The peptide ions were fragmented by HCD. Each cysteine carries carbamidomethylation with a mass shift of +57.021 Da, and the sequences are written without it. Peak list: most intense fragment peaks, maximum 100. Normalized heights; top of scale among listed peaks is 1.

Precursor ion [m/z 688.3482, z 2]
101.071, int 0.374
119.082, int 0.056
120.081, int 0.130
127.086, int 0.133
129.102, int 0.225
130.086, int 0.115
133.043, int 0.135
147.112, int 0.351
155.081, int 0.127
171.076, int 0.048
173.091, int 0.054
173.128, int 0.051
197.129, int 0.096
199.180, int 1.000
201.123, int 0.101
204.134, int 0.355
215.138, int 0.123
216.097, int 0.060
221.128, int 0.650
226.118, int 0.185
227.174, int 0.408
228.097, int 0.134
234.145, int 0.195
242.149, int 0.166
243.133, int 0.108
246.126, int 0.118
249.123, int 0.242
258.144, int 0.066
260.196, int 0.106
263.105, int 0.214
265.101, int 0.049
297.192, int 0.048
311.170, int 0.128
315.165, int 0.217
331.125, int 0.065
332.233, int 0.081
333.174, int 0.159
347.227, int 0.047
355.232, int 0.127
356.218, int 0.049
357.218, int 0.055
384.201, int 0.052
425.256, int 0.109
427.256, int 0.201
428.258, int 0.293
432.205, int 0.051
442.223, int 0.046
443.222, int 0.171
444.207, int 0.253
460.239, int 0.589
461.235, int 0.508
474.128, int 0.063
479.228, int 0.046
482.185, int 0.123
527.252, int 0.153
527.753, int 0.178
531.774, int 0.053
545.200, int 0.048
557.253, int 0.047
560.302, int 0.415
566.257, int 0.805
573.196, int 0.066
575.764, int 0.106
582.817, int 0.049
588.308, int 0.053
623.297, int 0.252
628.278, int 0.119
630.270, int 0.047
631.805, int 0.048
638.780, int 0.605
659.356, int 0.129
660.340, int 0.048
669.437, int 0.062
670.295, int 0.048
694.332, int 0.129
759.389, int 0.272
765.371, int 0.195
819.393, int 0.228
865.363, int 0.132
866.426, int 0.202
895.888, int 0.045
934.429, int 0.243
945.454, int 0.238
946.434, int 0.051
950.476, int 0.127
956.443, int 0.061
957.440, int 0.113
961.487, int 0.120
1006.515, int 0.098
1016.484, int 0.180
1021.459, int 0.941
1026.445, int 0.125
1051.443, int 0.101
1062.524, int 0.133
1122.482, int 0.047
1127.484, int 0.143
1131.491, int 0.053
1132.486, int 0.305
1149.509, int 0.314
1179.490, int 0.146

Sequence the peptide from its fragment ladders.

Converting the precursor at m/z 688.3482 (2+) to neutral mass gives 1374.682 Da.

y ladder, read from the C-terminal end, beginning with water plus a proton (19.018):
y1 147.112: +128.094 = K
y2 204.134: +57.022 = G
y3 333.174: +129.040 = E
y4 461.235: +128.061 = Q
y5 560.302: +99.067 = V
y7 819.393: +259.091 = a gap that could be C(+57.02) + V, or M + Q
y8 934.429: +115.036 = D
y9 1021.459: +87.030 = S
y10 1149.509: +128.050 = Q
From the final y ion to the whole peptide (MH+): 226.18 = a mass that would fit L/I + L/I

b-ion ladder, read starting at the N-terminus, from a single proton (1.007):
b2 227.174: +226.167 = a mass that would fit L/I + L/I
b3 355.232: +128.058 = Q

What the steps support is <gap 226.167>QSD<gap 259.091>VQEGK; they leave the rest open.

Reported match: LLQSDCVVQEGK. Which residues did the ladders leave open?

- LL: calculated 226.168, observed 226.167
- C[Carbamidomethyl]V: calculated 259.099, observed 259.091
The whole peptide comes to 1374.681 Da, against 1374.682 measured.

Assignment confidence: 0.99
What each peak is: 101.071 (immonium Q) | 129.102 (y1-H2O) | 130.086 (y1-NH3) | 133.043 (immonium C(cam)) | 147.112 (y1) | 199.180 (a2) | 204.134 (y2) | 216.097 (int QS) | 227.174 (b2) | 242.149 (int LQ) | 315.165 (y3-H2O) | 331.125 (int QSD) | 333.174 (y3) | 355.232 (b3) | 443.222 (y4-H2O) | 444.207 (y4-NH3) | 461.235 (y4) | 560.302 (y5) | 566.257 (y10-H2O(2+)) | 623.297 (y11-NH3(2+)) | 631.805 (y11(2+)) | 819.393 (y7) | 934.429 (y8) | 1021.459 (y9) | 1132.486 (y10-NH3) | 1149.509 (y10)